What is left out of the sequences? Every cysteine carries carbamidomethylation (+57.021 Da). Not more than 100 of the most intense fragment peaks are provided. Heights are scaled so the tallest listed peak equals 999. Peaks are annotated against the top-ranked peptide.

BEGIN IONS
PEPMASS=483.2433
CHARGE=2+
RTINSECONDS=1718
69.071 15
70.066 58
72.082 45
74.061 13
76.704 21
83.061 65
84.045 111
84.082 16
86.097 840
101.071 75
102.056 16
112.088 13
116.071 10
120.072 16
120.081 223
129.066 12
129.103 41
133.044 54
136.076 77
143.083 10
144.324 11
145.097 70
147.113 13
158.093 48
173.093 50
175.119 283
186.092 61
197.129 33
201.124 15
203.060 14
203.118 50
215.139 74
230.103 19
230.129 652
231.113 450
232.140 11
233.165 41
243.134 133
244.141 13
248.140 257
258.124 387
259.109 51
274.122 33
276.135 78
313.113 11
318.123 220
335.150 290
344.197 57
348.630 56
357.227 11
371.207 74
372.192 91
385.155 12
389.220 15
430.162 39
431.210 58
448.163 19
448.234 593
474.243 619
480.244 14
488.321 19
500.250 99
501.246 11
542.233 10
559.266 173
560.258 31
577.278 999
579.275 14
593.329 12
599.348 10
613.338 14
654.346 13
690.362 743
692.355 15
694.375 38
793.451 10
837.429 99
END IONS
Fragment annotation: 577.278 = y4, 86.097 = imm. L/I, 690.362 = y5, 474.243 = precursor-18^2+, 448.234 = y3, 258.124 = b2-18, 335.150 = y2, 175.119 = y1, 248.140 = a2, 120.081 = imm. F, 318.123 = y2-17, 559.266 = y4-18, 243.134 = internal IE, 84.045 = imm. E-18, 500.250 = b4-18, 837.429 = y6, 372.192 = b3-17, 276.135 = b2, 101.071 = a1, 215.139 = internal IE-28, 371.207 = b3-18, 431.210 = y3-17, 133.044 = imm. C(cam), 259.109 = b2-17, 158.093 = y1-17, 274.122 = internal IC, 102.056 = imm. E, 389.220 = b3, 613.338 = b5-18, 112.088 = imm. R-17
Ranking:
  QFIEICR (fairly high, 90%)
PTMs: only the fixed ones | Molecular formula: C42H68N12O12S | Theoretical neutral mass: 964.4800 Da | Precursor error: -8.3 ppm | Matched intensity: 75% | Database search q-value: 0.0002 | Taxon: Verticillium dahliae

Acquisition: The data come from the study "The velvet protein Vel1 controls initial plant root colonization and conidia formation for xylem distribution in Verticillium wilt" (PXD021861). The sample is from Verticillium dahliae JR2. Conditions of this sample: strain: JR2; material: vegetative mycelium; medium: potato dextrose medium; time: 72 h growth; extract: GFP-Trap affinity pull-down eluate. Protease: trypsin. Fragmentation was carried out by HCD, with Q Exactive HF as the instrument.